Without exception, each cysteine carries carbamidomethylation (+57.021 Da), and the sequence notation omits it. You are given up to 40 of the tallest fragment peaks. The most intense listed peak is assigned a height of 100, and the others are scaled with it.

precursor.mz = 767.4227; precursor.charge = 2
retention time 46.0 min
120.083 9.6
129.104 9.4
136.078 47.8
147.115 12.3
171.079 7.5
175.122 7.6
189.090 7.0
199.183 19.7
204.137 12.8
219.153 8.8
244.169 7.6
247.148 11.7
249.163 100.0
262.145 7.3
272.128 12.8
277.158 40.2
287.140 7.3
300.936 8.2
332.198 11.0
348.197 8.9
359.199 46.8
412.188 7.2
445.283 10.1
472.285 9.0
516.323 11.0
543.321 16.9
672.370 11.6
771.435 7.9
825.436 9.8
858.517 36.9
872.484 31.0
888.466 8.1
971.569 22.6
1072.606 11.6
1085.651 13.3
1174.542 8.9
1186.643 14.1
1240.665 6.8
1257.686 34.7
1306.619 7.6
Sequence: YIANTVTVEALPDK
Assignment confidence: high, 99%
Modified residues: none; Chemical formula: C69H112N16O23; Theoretical neutral mass: 1532.8086 Da; Mass error: +14.5 ppm; Cleavages seen: 11 of 13; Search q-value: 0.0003; Protein's organism: Brochothrix thermosphacta; Order not fixed by the main ion series: Y1-I2, T5-V6
Interpreted peaks: 249.163 = a2, 136.078 = Imm-Y, 359.199 = y3, 277.158 = b2, 1257.686 = y12, 872.484 = y8, 543.321 = y5, 1186.643 = y11, 147.115 = y1, 672.370 = y6, 1072.606 = y10, 129.104 = y1-H2O, 472.285 = y4, 348.197 = b3, 771.435 = y7, 287.140 = ANT internal, 262.145 = y2, 1240.665 = y12-NH3
Apparently also in the isolation window: STTSANLGTALALQGK [z=2] - 189.090 = b2, 204.137 = y2, 332.198 = y3, 445.283 = y4, 516.323 = y5, 858.517 = y9, 1085.651 = y11

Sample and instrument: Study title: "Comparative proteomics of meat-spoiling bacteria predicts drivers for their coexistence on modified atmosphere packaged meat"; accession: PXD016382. Sample conditions: material: bacterial cells; medium: meat simulation medium; time: exponential growth phase. Digestion of the proteins employed trypsin. The measurements used Q Exactive HF-X as the mass spectrometer and HCD for fragmentation.